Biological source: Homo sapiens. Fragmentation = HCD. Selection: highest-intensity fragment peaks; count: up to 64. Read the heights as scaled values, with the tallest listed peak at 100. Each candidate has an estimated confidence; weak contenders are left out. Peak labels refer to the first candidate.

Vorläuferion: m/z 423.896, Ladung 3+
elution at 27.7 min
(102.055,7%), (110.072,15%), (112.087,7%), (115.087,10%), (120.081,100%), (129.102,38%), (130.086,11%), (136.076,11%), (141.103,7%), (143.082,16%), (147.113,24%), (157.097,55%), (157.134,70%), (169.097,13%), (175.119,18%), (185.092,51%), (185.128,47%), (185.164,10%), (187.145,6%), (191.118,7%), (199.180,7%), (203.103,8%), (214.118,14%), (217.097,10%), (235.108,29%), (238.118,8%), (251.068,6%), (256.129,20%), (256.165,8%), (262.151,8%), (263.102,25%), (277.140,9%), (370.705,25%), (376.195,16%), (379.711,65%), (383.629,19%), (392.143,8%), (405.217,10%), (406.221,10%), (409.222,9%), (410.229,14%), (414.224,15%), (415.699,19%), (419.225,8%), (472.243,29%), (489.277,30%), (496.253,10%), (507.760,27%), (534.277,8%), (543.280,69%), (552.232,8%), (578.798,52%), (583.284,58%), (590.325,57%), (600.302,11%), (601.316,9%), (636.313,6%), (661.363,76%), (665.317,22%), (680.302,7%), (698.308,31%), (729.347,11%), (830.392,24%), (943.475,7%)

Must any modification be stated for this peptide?
Yes (carbamidomethylation on C8).

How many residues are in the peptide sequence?
Number of residues: 11.

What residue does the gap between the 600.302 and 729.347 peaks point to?
Gap: 129.045 | Match: glutamate (E) | Residue mass: 129.043

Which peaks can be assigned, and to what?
{"y1 +K": 147.113, "y4 +C(cam)HR": 600.302, "y5 +E": 729.347, "y6^2 +T": 415.699, "y7 +L": 943.475, "y7^2": 472.243, "y8^2 +A": 507.760, "y9^2 +A": 543.280, "y10^2 +A": 578.798, "b2 +LA": 185.128, "b3 +A": 256.165, "y1-H2O": 129.102, "y1-NH3": 130.086, "y9-H2O^2": 534.277, "a2": 157.134, "internal-AAA": 214.118, "imm E": 102.055, "imm H": 110.072, "imm R-NH3": 112.087}

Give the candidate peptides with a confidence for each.
#1 LAAALTEC(cam)HRK (confident, 99%)

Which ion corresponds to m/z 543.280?
The ion observed at m/z 543.280 is y9^2. It represents the last 9 residues (AALTECHRK), charge 2+.

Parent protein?
Ran GTPase-activating protein 1 (RANGAP1, P46060), residues 162 to 172.